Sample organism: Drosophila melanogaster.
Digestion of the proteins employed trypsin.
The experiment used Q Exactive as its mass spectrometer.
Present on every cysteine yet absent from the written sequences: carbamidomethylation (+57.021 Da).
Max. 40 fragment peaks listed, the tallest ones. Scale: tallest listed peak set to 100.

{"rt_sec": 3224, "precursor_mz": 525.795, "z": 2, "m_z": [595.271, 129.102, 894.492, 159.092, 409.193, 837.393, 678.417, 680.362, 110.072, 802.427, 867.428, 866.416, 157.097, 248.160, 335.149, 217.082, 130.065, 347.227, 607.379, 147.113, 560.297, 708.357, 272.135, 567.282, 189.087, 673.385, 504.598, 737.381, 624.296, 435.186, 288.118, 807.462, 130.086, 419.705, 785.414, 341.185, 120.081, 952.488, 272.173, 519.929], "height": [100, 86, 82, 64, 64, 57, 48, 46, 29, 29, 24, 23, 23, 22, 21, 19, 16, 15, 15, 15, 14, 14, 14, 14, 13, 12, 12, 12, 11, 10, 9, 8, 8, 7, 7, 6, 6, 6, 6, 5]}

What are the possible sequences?
GVSEAFIVTK (confident)

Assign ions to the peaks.
147.113 [y1], 248.160 [y2], 347.227 [y3], 607.379 [y5], 678.417 [y6], 807.462 [y7], 894.492 [y8], 157.097 [b2], 130.086 [y1-17], 785.414 [b8-18], 129.102 [a2], 288.118 [SEA internal], 435.186 [SEAF internal], 120.081 [F immonium]
Probable second peptide in the scan: DRHWIELM(ox)QTTK (3+, m/z 525.26): 272.135 [b2], 409.193 [b3], 595.271 [b4], 624.296 [y5], 708.357 [b5], 737.381 [y6], 837.393 [b6]